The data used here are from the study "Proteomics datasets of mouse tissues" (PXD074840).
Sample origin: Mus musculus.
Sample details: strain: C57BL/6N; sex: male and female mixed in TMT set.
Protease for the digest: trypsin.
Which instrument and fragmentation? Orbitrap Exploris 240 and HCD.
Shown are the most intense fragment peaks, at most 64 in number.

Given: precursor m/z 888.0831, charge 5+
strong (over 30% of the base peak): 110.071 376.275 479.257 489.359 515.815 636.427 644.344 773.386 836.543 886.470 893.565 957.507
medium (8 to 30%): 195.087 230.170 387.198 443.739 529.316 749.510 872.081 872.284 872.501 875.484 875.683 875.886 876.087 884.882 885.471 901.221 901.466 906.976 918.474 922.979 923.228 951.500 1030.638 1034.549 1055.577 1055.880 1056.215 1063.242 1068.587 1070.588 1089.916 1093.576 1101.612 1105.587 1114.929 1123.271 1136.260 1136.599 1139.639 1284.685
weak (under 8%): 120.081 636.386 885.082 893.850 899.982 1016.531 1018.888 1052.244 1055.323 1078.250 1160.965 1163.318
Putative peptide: [+229.1629]-DLADELALVDVM[+15.9949]EDK[+229.1629]LK[+229.1629]GEMMDLQHGSLFLK[+229.1629]
Conf.: doubtful, 35%
Could also be: [+229.1629]-DLADELALVDVMEDK[+229.1629]LK[+229.1629]GEM[+15.9949]MDLQHGSLFLK[+229.1629] [doubtful, 35%]; [+229.1629]-DLADELALVDVMEDK[+229.1629]LK[+229.1629]GEMM[+15.9949]DLQHGSLFLK[+229.1629] [doubtful, 30%]
These differ only in where the modification sits.
From protein: L-lactate dehydrogenase A chain (Ldha, P06151) | Position in protein: 43-73 | Organism: Mus musculus
Peak labels for the leading candidate:
- 110.071: immonium H
- 120.081: immonium F
- 195.087: internal HG
- 230.170: tag ion
- 376.275: y1
- 489.359: y2
- 515.815: y7 2+
- 529.316: b3
- 636.386: y9 2+
- 636.427: y3
- 644.344: b4
- 749.510: y4
- 773.386: b5
- 836.543: y5
- 886.470: b6
- 893.565: y6
- 957.507: b7
- 1055.880: b22 3+
- 1056.215: b22 3+ M+1
- 1070.588: b8
- 1089.916: y22 3+
- 1093.576: b23 3+
- 1136.260: b24 3+
- 1136.599: b24 3+ M+1
- 1284.685: b10